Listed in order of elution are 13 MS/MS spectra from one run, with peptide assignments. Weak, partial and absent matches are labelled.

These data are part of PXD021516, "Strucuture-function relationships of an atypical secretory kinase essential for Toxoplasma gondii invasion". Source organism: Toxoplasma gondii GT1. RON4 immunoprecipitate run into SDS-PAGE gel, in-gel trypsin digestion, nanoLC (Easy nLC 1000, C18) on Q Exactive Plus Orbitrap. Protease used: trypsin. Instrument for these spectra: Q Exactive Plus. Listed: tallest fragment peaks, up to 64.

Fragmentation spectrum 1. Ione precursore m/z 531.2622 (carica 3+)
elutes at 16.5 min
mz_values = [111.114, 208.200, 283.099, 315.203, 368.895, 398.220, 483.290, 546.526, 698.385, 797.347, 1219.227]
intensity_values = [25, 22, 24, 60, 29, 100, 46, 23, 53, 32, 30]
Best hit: TTEHAEGAPGASPAPAK, probability 90%
Mods: none
Elemental formula: C67H106N20O25
Calculated mass: 1590.7638 Da
Matched intensity: 66%
Fragment annotation:
315.20: y3
398.22: y9++
483.29: y5
698.39: y8
797.35: b8

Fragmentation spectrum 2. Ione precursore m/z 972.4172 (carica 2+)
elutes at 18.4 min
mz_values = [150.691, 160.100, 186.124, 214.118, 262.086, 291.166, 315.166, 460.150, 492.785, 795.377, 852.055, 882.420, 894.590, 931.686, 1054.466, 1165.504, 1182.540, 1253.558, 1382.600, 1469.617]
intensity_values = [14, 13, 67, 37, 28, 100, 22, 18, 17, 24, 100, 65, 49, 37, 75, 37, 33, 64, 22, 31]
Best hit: NVTC(+57.02)SEAQGDSSGSSSVSGK, probability 99%
Mods: carbamidomethylation on C4
Elemental formula: C73H122N24O36S
Calculated mass: 1942.8174 Da
Matched intensity: 67%
Fragment annotation:
186.12: a2
214.12: b2
262.09: internal TC(+57.02)
291.17: y3
315.17: b3
795.38: y9
882.42: y10
1054.47: y12
1165.50: y13-NH3
1253.56: y14
1382.60: y15
1469.62: y16

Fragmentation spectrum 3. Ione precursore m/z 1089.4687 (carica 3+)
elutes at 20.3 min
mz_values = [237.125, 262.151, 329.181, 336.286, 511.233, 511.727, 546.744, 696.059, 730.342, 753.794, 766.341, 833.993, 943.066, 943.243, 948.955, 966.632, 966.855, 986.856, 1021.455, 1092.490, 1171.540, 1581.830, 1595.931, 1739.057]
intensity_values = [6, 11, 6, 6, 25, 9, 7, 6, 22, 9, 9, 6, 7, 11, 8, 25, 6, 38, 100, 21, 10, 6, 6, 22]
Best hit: KEAPNTNNSGGTPTGGGSDDDTTAPGTGSSGTDSR, probability 60%
Fragment annotation:
262.15: y2
329.18: b3
511.23: y11++
546.74: y12++
766.34: y8
1021.46: y11
1092.49: y12
1171.54: b12

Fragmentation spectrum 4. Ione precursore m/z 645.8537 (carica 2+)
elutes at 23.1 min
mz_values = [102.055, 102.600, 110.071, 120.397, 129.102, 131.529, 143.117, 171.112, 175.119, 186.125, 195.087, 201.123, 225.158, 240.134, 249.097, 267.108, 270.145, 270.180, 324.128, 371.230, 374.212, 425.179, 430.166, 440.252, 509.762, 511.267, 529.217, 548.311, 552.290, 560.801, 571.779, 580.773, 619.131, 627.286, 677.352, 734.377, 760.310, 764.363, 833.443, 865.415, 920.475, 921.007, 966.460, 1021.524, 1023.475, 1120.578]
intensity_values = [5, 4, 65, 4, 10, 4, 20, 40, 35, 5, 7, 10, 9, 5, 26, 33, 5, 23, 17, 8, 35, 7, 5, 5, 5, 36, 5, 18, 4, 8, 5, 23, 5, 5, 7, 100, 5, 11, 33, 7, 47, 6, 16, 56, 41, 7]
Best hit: GLVTSVGESGTKR, probability 99%
Mods: none
Elemental formula: C53H95N17O20
Calculated mass: 1289.6939 Da
Matched intensity: 55%
Fragment annotation:
102.06: Imm-E
143.12: a2
171.11: b2
175.12: y1
201.12: internal VT
270.18: b3
371.23: b4
440.25: b5-H2O
511.27: y10++
548.31: y5
552.29: y11-NH3++
560.80: y11++
677.35: y6
734.38: y7
833.44: y8
920.48: y9
1021.52: y10
1120.58: y11

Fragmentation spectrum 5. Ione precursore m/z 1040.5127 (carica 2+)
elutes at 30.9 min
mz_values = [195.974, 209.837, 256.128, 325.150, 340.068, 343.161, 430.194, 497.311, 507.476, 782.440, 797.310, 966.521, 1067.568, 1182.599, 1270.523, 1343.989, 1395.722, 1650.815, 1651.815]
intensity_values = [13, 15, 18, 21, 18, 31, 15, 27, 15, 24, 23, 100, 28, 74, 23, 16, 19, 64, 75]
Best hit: SPSASPASNVDTPSPTSPVGPK, probability 90%
Mods: none
Elemental formula: C88H142N24O34
Calculated mass: 2079.0120 Da
Matched intensity: 80%
Fragment annotation:
256.13: internal PSA
325.15: b4-H2O
343.16: b4
430.19: b5
497.31: y5
782.44: y8
966.52: y10
1067.57: y11
1182.60: y12
1395.72: y14
1650.82: y17
1651.82: y17 isotope

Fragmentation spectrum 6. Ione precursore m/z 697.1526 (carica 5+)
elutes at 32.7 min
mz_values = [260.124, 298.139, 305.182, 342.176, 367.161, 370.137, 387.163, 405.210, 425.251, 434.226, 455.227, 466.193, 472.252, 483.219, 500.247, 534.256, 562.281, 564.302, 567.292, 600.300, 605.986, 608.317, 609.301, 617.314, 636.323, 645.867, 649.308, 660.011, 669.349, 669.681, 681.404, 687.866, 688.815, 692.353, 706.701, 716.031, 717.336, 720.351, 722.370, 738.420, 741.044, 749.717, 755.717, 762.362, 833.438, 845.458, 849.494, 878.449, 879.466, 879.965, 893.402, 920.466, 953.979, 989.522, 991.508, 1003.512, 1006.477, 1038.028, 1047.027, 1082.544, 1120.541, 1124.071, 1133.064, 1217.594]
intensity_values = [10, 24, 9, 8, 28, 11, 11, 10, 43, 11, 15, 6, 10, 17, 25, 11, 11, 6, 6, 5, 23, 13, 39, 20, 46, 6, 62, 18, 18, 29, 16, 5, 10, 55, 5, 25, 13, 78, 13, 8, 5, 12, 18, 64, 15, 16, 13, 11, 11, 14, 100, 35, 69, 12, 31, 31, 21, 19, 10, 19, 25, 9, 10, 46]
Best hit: IRKPGEPAPSTRPSGSAC(+57.02)GVSATPEASLASQESAK, probability 99%
Mods: carbamidomethylation on C18
Elemental formula: C144H241N45O53S
Calculated mass: 3480.7267 Da
Matched intensity: 57%
Fragment annotation:
260.12: internal SAT
298.14: internal EPA
305.18: y3
425.25: b8++
434.23: y4
562.28: y5
600.30: y12-H2O++
609.30: y12++
617.31: b18+++
636.32: b19+++
645.87: b12++
649.31: y6
669.35: b20+++
669.68: b20+++ isotope
681.40: b6
720.35: y7
755.72: b23+++
833.44: y8
845.46: b17++
849.49: b8
920.47: y9
953.98: b19++
991.51: y10
1003.51: b20++
1038.03: b21-H2O++
1047.03: b21++
1082.54: b22++
1120.54: y11
1124.07: b23-H2O++
1133.06: b23++
1217.59: y12

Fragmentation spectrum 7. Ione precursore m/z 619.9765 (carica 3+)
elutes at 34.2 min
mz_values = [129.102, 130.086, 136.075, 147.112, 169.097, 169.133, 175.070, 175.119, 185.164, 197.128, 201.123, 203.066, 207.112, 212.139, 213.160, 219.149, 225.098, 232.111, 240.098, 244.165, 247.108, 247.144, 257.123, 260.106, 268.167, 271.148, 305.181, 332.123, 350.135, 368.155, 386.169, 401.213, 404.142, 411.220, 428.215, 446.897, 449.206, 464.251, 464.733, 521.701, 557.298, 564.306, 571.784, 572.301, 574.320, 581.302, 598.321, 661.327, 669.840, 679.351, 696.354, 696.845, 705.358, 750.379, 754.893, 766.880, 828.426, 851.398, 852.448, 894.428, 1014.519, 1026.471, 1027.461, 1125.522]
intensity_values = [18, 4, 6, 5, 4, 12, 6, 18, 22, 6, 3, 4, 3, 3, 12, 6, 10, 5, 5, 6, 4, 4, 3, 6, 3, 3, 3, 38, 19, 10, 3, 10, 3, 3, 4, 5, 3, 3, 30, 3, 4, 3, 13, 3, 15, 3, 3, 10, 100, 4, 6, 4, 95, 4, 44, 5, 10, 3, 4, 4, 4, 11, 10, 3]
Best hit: DSFVAPVVDQNERPER, probability 99%
Mods: none
Elemental formula: C79H124N24O28
Calculated mass: 1856.9017 Da
Matched intensity: 66%
Fragment annotation:
169.10: internal AP
169.13: internal PV-CO
175.07: a2
175.12: y1
197.13: internal PV
203.07: b2
219.15: internal FV-CO
247.14: internal FV
268.17: internal VAP
332.12: b3-H2O
350.14: b3
401.21: y3
411.22: internal PVVD
449.21: b4
464.73: y7++
571.78: y9++
661.33: y11-NH3++
669.84: y11++
696.35: y12-H2O++
696.85: y12-NH3++
705.36: y12++
754.89: y13++
828.43: y14++
1125.52: y9-NH3

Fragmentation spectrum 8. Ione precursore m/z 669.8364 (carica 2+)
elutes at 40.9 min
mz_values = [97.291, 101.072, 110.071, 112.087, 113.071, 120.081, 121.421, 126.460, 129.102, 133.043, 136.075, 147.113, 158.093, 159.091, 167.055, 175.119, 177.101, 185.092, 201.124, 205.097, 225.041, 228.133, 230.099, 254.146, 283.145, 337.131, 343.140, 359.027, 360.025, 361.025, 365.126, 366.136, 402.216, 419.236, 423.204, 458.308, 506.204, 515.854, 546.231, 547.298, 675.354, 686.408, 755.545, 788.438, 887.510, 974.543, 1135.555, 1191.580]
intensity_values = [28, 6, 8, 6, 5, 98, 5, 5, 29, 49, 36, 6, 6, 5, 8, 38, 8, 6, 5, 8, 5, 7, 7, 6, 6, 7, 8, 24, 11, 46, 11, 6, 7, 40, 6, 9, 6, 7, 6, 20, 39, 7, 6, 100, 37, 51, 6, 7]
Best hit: FGC(+57.02)SVLQQPFR, probability 99%
Mods: carbamidomethylation on C3
Elemental formula: C60H91N17O16S
Calculated mass: 1337.6550 Da
Matched intensity: 62%
Fragment annotation:
101.07: Imm-Q
112.09: Imm-R-NH3
120.08: Imm-F
133.04: Imm-C(cam)
158.09: y1-NH3
175.12: y1
177.10: a2
205.10: b2
337.13: a3
365.13: b3
402.22: y3-NH3
419.24: y3
547.30: y4
675.35: y5
788.44: y6
887.51: y7
974.54: y8
1191.58: y10

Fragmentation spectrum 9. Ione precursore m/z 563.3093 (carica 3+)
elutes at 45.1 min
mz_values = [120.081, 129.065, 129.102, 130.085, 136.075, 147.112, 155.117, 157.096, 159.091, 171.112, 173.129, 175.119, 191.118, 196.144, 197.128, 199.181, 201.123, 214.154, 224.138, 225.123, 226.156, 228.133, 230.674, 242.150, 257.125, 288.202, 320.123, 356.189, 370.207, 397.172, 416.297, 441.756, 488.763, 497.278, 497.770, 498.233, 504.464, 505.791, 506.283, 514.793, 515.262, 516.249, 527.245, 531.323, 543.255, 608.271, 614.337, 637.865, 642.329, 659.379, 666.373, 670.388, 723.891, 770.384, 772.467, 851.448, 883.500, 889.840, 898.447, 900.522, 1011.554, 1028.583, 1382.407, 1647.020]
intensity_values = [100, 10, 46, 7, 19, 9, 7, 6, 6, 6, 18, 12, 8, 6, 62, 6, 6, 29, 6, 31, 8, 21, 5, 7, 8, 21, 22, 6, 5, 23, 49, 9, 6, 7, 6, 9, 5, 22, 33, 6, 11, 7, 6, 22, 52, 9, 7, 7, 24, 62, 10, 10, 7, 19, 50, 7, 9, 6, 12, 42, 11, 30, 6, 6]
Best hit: QLDGFVQQIQDLRK, probability 99%
Mods: none
Elemental formula: C74H122N22O23
Calculated mass: 1686.9053 Da
Matched intensity: 71%
Fragment annotation:
120.08: Imm-F
129.10: y1-H2O
130.09: y1-NH3
147.11: y1
214.15: a2
224.14: b2-H2O
225.12: b2-NH3
228.13: internal VQ
242.15: b2
257.13: internal QQ
320.12: internal DGF
370.21: internal QQI
397.17: b4-NH3
416.30: y3
441.76: y7-H2O++
505.79: y8-H2O++
506.28: y8-NH3++
514.79: y8++
531.32: y4
543.26: b5-H2O
637.87: y10++
642.33: b6-H2O
659.38: y5
666.37: y11++
723.89: y12++
770.38: b7-H2O
772.47: y6
883.50: y7-NH3
898.45: b8-H2O
900.52: y7
1011.55: y8-NH3
1028.58: y8

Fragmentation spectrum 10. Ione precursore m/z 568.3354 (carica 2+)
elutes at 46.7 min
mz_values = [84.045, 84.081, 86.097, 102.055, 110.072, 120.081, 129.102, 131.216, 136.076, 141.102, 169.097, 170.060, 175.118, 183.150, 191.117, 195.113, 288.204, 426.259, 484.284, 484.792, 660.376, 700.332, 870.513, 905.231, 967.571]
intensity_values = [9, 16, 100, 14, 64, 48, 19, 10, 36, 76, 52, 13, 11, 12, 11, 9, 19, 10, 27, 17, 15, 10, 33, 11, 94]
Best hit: APPPLWLSVR, probability 90%
Mods: none
Elemental formula: C55H86N14O12
Calculated mass: 1134.6550 Da
Matched intensity: 57%
Fragment annotation:
86.10: Imm-L/I
141.10: a2
169.10: b2
175.12: y1
195.11: internal PP
484.28: y8++
660.38: y5
870.51: y7
967.57: y8

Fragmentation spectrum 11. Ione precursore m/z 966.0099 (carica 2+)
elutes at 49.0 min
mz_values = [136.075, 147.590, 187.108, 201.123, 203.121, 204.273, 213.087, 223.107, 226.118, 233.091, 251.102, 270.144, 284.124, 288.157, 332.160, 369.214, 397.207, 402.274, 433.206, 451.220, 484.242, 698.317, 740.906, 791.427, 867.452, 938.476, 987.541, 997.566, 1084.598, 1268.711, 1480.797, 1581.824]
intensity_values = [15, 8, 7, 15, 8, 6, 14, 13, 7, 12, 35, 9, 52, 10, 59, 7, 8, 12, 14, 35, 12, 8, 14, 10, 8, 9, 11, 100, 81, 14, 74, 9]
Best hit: YSVTPDALSPQQLEALAK, probability 90%
Mods: none
Elemental formula: C86H139N21O29
Calculated mass: 1930.0048 Da
Matched intensity: 92%
Fragment annotation:
136.08: Imm-Y
187.11: internal SV
201.12: y2-NH3
213.09: internal PD
223.11: a2
226.12: internal PQ
233.09: b2-H2O
251.10: b2
270.14: internal SVT-H2O
284.12: internal PDA
288.16: internal SVT
332.16: b3-H2O
369.21: internal ALSP
397.21: internal PDAL
402.27: y4
433.21: b4-H2O
451.22: b4
484.24: internal PDALS
740.91: y14++
791.43: y15++
997.57: y9
1084.60: y10
1268.71: y12
1480.80: y14
1581.82: y15

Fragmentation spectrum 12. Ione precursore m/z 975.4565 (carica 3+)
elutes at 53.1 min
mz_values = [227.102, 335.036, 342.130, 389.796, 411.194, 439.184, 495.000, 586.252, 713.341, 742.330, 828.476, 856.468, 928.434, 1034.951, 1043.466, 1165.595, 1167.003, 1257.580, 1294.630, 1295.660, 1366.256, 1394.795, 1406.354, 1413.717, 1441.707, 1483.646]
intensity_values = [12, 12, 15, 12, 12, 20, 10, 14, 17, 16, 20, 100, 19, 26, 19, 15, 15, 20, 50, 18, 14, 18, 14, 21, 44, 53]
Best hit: RVQEPVFPPDEFPEDVDTNPMYFR, probability 90%
Mods: none
Elemental formula: C133H190N32O41S
Calculated mass: 2923.3487 Da
Matched intensity: 80%
Fragment annotation:
227.10: internal EP
342.13: internal PDE
439.18: internal PPDE
586.25: internal PPDEF
713.34: y5
742.33: y12++
828.48: a7
856.47: b7
928.43: y7
1034.95: y17++
1043.47: y8
1165.60: b10
1257.58: y10
1294.63: b11
1413.72: a12
1441.71: b12
1483.65: y12

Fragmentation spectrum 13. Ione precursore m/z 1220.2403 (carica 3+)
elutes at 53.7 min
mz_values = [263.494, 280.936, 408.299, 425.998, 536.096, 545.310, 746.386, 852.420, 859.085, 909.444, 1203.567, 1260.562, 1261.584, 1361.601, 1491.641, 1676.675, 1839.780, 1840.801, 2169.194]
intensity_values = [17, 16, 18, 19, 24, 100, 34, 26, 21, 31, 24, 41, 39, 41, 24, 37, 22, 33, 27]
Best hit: EGSPLSQGHLLTEQTAAVYDAETGMYYSNPIGMK, probability 60%
Fragment annotation:
545.31: y5
746.39: y7
852.42: b17-NH3++
909.44: y8
1203.57: y10
1260.56: y11
1261.58: y23-H2O++
1361.60: y12
1491.64: b28-H2O++
1839.78: y16